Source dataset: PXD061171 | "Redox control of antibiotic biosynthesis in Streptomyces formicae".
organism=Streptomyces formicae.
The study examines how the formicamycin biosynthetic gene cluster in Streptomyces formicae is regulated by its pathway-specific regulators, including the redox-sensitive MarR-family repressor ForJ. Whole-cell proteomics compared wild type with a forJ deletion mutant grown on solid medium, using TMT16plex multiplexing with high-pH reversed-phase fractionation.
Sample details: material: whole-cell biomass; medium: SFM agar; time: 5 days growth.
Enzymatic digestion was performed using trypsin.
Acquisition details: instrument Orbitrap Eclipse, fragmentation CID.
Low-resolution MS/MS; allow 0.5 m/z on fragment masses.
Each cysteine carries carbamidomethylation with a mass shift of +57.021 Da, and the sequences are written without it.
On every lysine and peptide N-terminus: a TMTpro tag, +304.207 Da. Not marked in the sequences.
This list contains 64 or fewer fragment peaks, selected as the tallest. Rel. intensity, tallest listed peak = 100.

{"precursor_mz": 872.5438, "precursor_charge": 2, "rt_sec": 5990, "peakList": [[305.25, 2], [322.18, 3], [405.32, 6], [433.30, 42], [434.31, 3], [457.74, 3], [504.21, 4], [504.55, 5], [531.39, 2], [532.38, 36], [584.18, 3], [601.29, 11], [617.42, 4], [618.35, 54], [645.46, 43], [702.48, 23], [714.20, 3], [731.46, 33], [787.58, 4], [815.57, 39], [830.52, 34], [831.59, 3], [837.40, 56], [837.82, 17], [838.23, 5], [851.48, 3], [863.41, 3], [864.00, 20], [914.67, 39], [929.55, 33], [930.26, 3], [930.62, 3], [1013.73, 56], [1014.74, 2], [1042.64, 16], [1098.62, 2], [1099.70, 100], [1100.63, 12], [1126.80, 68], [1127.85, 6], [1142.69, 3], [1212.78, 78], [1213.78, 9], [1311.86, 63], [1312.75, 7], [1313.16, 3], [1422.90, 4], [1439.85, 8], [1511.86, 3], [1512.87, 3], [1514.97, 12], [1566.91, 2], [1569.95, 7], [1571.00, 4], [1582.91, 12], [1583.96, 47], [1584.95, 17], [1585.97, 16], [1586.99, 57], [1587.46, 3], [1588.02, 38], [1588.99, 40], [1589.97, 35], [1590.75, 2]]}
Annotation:
| m/z | ion |
|---|---|
| 322.18 | y2 +FR |
| 618.35 | y5 +PQA |
| 731.46 | y6 +L |
| 830.52 | y7 +V |
| 929.55 | y8 +V |
| 1042.64 | y9 +L |
| 1099.70 | y10 +G |
| 1212.78 | y11 +L |
| 1311.86 | y12 +V |
| 433.30 | b1 +Q |
| 532.38 | b2 +V |
| 645.46 | b3 +L |
| 702.48 | b4 +G |
| 815.57 | b5 +L |
| 914.67 | b6 +V |
| 1013.73 | b7 +V |
| 1126.80 | b8 +L |
| 1422.90 | b11 +PQA |
| 1569.95 | b12 +F |
| 305.25 | y2-NH3 |
| 504.21 | y4-NH3 |
| 601.29 | y5-NH3 |
| 405.32 | a1 |
| 617.42 | a3 |
| 787.58 | a5 |
| 434.31 | b1 isotope |
| 831.59 | y7 isotope |
| 1014.74 | b7 isotope |
| 1100.63 | y10 isotope |
| 1127.85 | b8 isotope |
| 1213.78 | y11 isotope |
| 1312.75 | y12 isotope |
| 1571.00 | b12 isotope |
Peptide call: QVLGLVVLPQAFR
Match confidence: near certain, 99%
PTMs: only the fixed ones
Chemical formula: C76[13C]7H139N19[15N]2O19
Matched intensity: 66%
Stretches of unproven order: P9-A11